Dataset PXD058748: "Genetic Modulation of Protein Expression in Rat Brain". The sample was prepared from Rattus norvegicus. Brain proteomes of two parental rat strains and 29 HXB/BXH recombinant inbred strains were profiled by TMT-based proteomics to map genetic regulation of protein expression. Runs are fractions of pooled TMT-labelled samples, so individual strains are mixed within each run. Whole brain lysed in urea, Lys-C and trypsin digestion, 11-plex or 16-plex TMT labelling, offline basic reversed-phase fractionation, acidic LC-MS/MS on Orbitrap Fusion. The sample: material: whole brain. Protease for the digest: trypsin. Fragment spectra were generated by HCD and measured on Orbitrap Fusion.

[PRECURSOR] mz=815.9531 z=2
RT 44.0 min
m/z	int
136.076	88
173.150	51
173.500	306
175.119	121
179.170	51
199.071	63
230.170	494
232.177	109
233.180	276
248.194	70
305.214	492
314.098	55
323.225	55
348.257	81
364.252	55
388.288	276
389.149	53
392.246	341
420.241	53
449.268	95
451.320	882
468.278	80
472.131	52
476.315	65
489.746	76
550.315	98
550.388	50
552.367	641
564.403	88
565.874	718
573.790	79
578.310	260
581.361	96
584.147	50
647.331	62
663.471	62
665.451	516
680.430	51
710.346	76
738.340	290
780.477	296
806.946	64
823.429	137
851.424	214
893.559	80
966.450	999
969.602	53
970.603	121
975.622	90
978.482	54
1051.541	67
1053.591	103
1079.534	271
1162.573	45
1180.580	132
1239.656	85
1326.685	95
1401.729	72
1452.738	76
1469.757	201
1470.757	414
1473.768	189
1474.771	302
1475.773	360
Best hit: [+304.2071]-SGEC[+57.0215]IDITK[+304.2071] 0.99
Modifications: a TMTpro tag on the N-terminus, carbamidomethylation on C4 and a TMTpro tag on K9 | Molecular formula: C57[13C]14H121N13[15N]4O23S | Calculated monoisotopic mass: 1629.8893 Da | Error: +1.4 ppm | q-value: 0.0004 | Source protein: Very low-density lipoprotein receptor (Vldlr, P98166) | Protein positions: 328-336 | Species: Rattus norvegicus | Order not shown by the fragments: none
Ions assigned:
m/z 305.214: intact tag
m/z 364.252: a1+
m/z 389.149: C[+57.0215]ID internal
m/z 392.246: b1+
m/z 449.268: b2+
m/z 451.320: y1+
m/z 550.315: a3+
m/z 552.367: y2+
m/z 578.310: b3+
m/z 665.451: y3+
m/z 710.346: a4+
m/z 738.340: b4+
m/z 780.477: y4+
m/z 806.946: p-H2O++
m/z 823.429: a5+
m/z 851.424: b5+
m/z 893.559: y5+
m/z 966.450: b6+
m/z 1051.541: a7+
m/z 1053.591: y6+
m/z 1079.534: b7+
m/z 1162.573: b8-H2O+
m/z 1180.580: b8+
m/z 1239.656: y8+